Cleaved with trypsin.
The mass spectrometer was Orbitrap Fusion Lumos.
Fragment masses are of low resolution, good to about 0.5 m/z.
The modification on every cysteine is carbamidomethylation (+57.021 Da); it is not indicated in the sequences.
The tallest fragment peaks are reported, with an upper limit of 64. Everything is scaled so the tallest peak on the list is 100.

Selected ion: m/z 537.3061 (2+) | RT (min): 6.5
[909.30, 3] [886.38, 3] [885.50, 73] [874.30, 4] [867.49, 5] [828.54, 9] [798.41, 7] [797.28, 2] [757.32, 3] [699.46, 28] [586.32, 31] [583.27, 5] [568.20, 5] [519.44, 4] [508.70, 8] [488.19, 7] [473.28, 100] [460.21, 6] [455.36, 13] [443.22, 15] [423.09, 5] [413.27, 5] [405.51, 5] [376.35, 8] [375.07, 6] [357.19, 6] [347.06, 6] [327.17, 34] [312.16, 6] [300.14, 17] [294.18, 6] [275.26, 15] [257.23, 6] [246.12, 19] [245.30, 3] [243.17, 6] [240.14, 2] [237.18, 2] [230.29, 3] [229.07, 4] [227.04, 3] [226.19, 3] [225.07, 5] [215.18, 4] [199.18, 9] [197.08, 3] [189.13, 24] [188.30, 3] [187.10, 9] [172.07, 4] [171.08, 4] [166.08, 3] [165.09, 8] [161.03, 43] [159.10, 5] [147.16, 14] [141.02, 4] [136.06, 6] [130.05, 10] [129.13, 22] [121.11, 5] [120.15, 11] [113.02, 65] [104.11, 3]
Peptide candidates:
- GMGELLPTKK | 99%
Modifications: none; Chemical formula: C47H84N12O14S; Monoisotopic mass: 1072.5951 Da; Error: +2.4 ppm; Backbone bonds with an ion: 8 of 9; Stretches of unproven order: G1-M2
Ion assignments:
104.11  imm(M)
129.13  y1-H2O
147.16  y1
161.03  a2
171.08  b2-H2O
189.13  b2
246.12  b3
257.23  y2-H2O
275.26  y2
347.06  a4
357.19  b4-H2O
375.07  b4
376.35  y3
443.22  y8++
455.36  y4-H2O
460.21  a5
473.28  y4
488.19  b5
583.27  b6-H2O
586.32  y5
699.46  y6
828.54  y7
867.49  y8-H2O
885.50  y8
886.38  y8 isotope